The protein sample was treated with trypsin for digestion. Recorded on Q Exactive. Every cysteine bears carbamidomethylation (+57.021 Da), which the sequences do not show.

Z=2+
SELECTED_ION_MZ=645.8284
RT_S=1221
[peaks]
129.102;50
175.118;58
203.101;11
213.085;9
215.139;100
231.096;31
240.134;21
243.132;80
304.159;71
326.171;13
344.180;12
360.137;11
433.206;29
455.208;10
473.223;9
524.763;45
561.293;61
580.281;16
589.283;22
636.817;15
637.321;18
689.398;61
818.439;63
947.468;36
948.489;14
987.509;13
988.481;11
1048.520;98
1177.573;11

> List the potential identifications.
1) LETEEKKEER (prob. 99%)

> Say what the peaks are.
{"175.118": "y_1", "304.159": "y_2", "433.206": "y_3", "561.293": "y_4", "689.398": "y_5", "818.439": "y_6", "947.468": "y_7", "1048.520": "y_8", "524.763": "y_8^2+", "1177.573": "y_9", "589.283": "y_9^2+", "243.132": "b_2", "344.180": "b_3", "473.223": "b_4", "987.509": "b_8", "580.281": "y_9-H2O^2+", "326.171": "b_3-H2O", "455.208": "b_4-H2O", "215.139": "a_2", "636.817": "precursor-H2O^2+", "637.321": "precursor-NH3^2+", "203.101": "int(ET-CO)", "213.085": "int(ET-H2O)", "231.096": "int(ET)", "360.137": "int(ETE)"}